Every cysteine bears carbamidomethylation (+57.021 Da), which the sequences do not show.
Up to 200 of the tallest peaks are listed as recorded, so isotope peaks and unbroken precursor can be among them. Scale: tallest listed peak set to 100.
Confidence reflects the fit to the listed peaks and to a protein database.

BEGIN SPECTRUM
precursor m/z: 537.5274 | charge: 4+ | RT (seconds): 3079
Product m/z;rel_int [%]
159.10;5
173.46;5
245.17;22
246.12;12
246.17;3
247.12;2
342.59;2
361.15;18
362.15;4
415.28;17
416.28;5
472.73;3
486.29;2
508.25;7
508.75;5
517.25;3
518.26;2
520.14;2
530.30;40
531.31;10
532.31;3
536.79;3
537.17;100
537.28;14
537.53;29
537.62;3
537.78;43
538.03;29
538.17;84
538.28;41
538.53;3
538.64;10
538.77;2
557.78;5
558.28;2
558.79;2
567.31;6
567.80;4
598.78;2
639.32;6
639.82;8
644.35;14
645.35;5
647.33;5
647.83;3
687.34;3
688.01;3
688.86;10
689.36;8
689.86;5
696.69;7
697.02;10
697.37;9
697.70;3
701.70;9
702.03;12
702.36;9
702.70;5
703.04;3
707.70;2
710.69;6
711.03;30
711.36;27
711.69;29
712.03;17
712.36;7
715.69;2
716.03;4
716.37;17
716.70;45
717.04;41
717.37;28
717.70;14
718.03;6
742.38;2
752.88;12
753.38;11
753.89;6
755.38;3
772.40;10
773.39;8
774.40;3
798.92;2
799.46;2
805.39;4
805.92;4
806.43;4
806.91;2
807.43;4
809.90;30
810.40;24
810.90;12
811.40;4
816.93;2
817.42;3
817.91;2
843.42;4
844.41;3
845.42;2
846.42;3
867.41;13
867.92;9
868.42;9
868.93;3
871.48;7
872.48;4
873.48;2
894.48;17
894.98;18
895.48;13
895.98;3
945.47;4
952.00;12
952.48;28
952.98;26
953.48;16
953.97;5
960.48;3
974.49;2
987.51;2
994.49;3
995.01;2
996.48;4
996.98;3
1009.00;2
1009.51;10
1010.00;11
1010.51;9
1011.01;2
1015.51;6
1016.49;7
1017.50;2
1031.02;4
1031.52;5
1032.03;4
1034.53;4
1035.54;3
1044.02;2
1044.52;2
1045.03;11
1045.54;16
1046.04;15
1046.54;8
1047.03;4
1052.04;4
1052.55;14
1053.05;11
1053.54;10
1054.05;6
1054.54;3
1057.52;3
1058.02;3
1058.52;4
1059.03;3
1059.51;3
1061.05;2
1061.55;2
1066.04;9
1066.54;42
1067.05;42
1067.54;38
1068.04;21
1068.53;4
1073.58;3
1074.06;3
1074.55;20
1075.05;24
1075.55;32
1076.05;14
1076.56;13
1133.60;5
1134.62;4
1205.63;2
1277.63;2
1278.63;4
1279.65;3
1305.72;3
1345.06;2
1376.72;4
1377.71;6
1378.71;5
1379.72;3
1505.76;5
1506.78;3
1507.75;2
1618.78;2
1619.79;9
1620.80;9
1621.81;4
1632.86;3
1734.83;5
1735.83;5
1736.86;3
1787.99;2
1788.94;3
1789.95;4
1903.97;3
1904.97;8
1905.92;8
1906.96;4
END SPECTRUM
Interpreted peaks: y9 at 960.48, z2 at 246.12, z3 at 361.15, z4 at 517.25, z8 at 843.42, z9 2+ at 472.73, z10 at 1015.51, z10 2+ at 508.25, z11 2+ at 557.78, z12 at 1277.63, z12 2+ at 639.32, z14 2+ at 752.88, z15 at 1618.78, z15 2+ at 809.90, z16 2+ at 867.41, z18 2+ at 952.48, z19 3+ at 687.34, c2 at 245.17, c4 at 415.28, c5 at 530.30, c6 at 644.35, c7 at 772.40, c8 at 871.48, c9 at 1034.53, c10 at 1133.60, c10 2+ at 567.31, c13 at 1376.72, c13 2+ at 688.86, c17 2+ at 894.48, c18 2+ at 952.00, c19 2+ at 1009.51, z4+H at 518.26, z8+H at 844.41, z9+H at 945.47, z12+H at 1278.63, z14+H at 1505.76, z16+H at 1734.83, parent 4+ at 537.53, parent 3+ at 716.37, c2 iso1 at 246.17, z2 iso1 at 247.12, z3 iso1 at 362.15, c4 iso1 at 416.28, z10 2+ iso1 at 508.75, c5 iso1 at 531.31, c5 iso2 at 532.31, parent 4+ iso1 at 537.78, parent 4+ iso2 at 538.03, parent 4+ iso3 at 538.28, z11 2+ iso1 at 558.28, z11 2+ iso2 at 558.79, z12 2+ iso1 at 639.82, c6 iso1 at 645.35, c13 2+ iso1 at 689.36, c13 2+ iso2 at 689.86, z14 2+ iso1 at 753.38, z14 2+ iso2 at 753.89, z15 2+ iso1 at 810.40, z15 2+ iso2 at 810.90, z15 2+ iso3 at 811.40, z8+H iso1 at 845.42, z16 2+ iso1 at 867.92, z16 2+ iso2 at 868.42, z16 2+ iso3 at 868.93, c8 iso1 at 872.48, c8 iso2 at 873.48, c17 2+ iso1 at 894.98, c17 2+ iso2 at 895.48, c17 2+ iso3 at 895.98, z18 2+ iso1 at 952.98, z18 2+ iso2 at 953.48, c19 2+ iso1 at 1010.00, c19 2+ iso2 at 1010.51, c19 2+ iso3 at 1011.01, c9 iso1 at 1035.54, z16+H iso1 at 1735.83
Top hit: ARAVDNQVYVATASPARDDK, secure
Bonds covered: 16 of 19; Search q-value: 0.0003; Protein match: Omega-amidase NIT2 (Nit2, Q9JHW2); Position in protein: 194-213; Order taken from the database: A3-V4, S14-A16

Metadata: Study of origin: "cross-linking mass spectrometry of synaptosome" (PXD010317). The specimen is from Mus musculus. Recorded for this sample: run type: fraction series; strain: C57BL/6; material: cerebellum; extract: synaptosome fraction; treatment: DSSO cross-linking; fraction: SCX fraction 18. Protein cleavage by trypsin. Note that the data were acquired on LTQ Orbitrap Elite with ETD fragmentation.